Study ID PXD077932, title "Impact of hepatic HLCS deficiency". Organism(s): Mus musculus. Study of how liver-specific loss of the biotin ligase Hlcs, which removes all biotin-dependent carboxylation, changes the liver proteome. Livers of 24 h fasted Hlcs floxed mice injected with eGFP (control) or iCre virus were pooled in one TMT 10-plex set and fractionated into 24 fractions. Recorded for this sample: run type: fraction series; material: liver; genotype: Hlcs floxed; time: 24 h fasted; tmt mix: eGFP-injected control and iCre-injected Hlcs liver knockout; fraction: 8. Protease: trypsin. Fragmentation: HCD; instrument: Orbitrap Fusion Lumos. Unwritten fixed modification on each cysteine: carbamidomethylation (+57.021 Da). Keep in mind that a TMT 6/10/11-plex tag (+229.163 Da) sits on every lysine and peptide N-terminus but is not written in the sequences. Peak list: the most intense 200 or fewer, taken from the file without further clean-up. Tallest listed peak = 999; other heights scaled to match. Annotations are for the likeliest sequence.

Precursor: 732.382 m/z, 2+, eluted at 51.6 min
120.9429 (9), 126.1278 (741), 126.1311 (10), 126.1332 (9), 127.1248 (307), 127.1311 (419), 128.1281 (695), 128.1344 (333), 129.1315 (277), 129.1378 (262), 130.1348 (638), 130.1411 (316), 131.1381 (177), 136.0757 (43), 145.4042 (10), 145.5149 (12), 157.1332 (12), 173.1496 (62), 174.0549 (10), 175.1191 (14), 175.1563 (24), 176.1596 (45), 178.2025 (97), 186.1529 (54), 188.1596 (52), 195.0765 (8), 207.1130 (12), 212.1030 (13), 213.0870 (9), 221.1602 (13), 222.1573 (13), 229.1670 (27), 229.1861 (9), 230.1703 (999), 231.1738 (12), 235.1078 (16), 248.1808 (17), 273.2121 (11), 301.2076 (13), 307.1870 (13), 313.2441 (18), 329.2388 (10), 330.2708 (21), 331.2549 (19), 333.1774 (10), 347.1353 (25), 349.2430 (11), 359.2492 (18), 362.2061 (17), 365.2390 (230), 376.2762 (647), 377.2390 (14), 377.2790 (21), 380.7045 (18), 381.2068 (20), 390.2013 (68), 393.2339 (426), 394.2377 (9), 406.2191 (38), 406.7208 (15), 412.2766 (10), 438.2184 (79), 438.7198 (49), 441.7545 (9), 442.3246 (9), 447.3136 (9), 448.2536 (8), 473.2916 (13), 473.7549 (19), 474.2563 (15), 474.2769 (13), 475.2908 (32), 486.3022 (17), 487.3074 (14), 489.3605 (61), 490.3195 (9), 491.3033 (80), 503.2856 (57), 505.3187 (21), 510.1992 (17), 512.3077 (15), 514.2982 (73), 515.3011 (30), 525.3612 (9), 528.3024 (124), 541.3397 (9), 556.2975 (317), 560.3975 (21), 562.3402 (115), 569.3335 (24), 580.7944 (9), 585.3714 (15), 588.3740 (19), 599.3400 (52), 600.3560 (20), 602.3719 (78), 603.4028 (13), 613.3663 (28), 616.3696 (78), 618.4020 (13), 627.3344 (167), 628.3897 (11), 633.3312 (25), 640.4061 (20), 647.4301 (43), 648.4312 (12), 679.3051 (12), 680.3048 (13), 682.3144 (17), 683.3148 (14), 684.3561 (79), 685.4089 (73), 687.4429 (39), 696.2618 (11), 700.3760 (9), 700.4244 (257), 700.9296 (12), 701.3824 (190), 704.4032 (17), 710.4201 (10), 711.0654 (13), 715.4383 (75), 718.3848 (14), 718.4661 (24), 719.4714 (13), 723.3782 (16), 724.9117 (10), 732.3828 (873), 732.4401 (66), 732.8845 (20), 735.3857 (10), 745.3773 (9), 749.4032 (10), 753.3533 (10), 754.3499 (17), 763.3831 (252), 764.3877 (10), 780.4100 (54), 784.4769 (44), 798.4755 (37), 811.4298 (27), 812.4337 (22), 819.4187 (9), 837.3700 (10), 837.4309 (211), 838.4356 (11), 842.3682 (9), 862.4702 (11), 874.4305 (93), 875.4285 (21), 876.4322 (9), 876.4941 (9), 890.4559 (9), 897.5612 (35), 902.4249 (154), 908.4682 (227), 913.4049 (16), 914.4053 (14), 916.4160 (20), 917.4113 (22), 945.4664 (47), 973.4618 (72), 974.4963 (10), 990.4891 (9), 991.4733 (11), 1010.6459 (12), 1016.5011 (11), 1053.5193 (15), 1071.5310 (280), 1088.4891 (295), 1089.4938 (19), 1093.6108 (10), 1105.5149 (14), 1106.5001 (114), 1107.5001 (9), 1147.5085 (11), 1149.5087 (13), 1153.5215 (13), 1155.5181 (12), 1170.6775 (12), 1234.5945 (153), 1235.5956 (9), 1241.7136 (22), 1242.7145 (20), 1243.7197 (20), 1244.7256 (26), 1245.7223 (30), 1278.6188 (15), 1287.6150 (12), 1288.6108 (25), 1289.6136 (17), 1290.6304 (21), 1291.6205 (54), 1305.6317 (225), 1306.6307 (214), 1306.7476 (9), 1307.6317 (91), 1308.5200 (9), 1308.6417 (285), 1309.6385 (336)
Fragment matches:
| m/z | ion |
|---|---|
| 376.28 | y1 +K |
| 491.30 | y2 +D |
| 562.34 | y3 +A |
| 780.41 | y4 +W(+31.99) |
| 837.43 | y5 +G |
| 908.47 | y6 +A |
| 1071.53 | y7 +Y |
| 393.23 | b1 +Y |
| 556.30 | b2 +Y |
| 627.33 | b3 +A |
| 684.36 | b4 +G |
| 902.42 | b5 +W(+31.99) |
| 973.46 | b6 +A |
| 1088.49 | b7 +D |
| 359.25 | y1-NH3 |
| 473.29 | y2-H2O |
| 474.28 | y2-NH3 |
| 763.38 | y4-NH3 |
| 819.42 | y5-H2O |
| 890.46 | y6-H2O |
| 1053.52 | y7-H2O |
| 365.24 | a1 |
| 528.30 | a2 |
| 599.34 | a3 |
| 874.43 | a5 |
| 945.47 | a6 |
| 723.38 | precursor-H2O^2+ |
| 732.38 | precursor^2+ |
| 207.11 | internal YA-CO |
| 235.11 | internal YA |
| 347.14 | internal AGW(+31.99) |
| 510.20 | internal YAGW(+31.99) |
| 136.08 | Y immonium |
| 230.17 | tag ion |
| 126.13 | reporter ion |
| 126.13 | reporter ion |
| 126.13 | reporter ion |
| 127.12 | reporter ion |
| 127.13 | reporter ion |
| 128.13 | reporter ion |
| 128.13 | reporter ion |
| 129.13 | reporter ion |
| 129.14 | reporter ion |
| 130.13 | reporter ion |
| 130.14 | reporter ion |
| 131.14 | reporter ion |
| 231.17 | tag ion iso1 |
| 377.28 | y1 iso1 |
| 394.24 | b1 iso1 |
| 732.88 | precursor^2+ iso1 |
| 764.39 | y4-NH3 iso1 |
| 838.44 | y5 iso1 |
| 875.43 | a5 iso1 |
| 876.43 | a5 iso2 |
| 1089.49 | b7 iso1 |
Putative peptide: YYAGW(+31.99)ADK
Match probability: 0.90
Modifications: dioxidation on W5; Elemental formula: C63[13C]8H100N12[15N]2O19; Explained intensity: 68%; Bond coverage: 7 of 7; Measured neutral mass: 1462.749 Da; Order taken from the database: none